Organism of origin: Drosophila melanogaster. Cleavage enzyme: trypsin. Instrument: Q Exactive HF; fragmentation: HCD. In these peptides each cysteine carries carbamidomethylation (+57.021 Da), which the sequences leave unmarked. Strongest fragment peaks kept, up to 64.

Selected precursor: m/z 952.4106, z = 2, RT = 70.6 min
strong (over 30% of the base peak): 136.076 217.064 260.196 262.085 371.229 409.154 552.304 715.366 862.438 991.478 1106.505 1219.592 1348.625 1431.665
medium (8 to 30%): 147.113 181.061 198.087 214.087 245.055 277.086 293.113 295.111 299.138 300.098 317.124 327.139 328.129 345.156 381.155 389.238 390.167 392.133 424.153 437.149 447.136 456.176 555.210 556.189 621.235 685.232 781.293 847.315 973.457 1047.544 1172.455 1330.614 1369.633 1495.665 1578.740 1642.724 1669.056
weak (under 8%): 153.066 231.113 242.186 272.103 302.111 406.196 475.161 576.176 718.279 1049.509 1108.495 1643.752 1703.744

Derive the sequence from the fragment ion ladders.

The precursor appears at m/z 952.4106 with charge 2+; its neutral mass is 1902.807 Da.

For the y series, read from the C-terminus and start from water plus a proton (19.018):
y1 147.113: +128.095 = K
y2 260.196: +113.083 = L/I
y3 389.238: +129.042 = E
y4 552.304: +163.066 = Y
y5 715.366: +163.062 = Y
y6 862.438: +147.072 = F
y7 991.478: +129.040 = E
y8 1106.505: +115.027 = D
y9 1219.592: +113.087 = L/I
y10 1348.625: +129.033 = E
y11 1495.665: +147.040 = M(+15.99)
y12 1642.724: +147.059 = F
Delta mass, final y ion to intact peptide (MH+): 261.09 = a gap that could be C(+57.02) + T, or M(+15.99) + N

The b-ion series, read from the N-terminus, with a start of 1.007 (one proton):
b2 262.085: +261.078 = a gap that could be C(+57.02) + T, or M(+15.99) + N
b3 409.154: +147.069 = F
b4 556.189: +147.035 = M(+15.99)
b5 685.232: +129.043 = E

Together the steps give <gap 261.078>FM(+15.99)ELDEFYYELK, with each open stretch written as its mass. I and L are not distinguished.

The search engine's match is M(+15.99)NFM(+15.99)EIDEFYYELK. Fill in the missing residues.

M(+15.99)N weighs 261.078, for the gap of 261.078.
Its calculated mass is 1902.806 Da, and the precursor gives 1902.807.

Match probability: 0.99
Peak annotations: 147.113 y1, 260.196 y2, 389.238 y3, 552.304 y4, 715.366 y5, 862.438 y6, 991.478 y7, 1106.505 y8, 1219.592 y9, 1348.625 y10, 1495.665 y11, 1642.724 y12, 262.085 b2, 409.154 b3, 556.189 b4, 685.232 b5, 242.186 y2-18, 371.229 y3-18, 973.457 y7-18, 1330.614 y10-18, 1431.665 y11-64, 1578.740 y12-64, 198.087 b2-64, 345.156 b3-64, 621.235 b5-64, 781.293 b6-17, 381.155 a3, 277.086 int M(+15.99)E, 293.113 int YE, 295.111 int FM(+15.99), 390.167 int M(+15.99)EI, 406.196 int YEL, 424.153 int FM(+15.99)E, 456.176 int YYE, 555.210 int DEFY, 136.076 immonium Y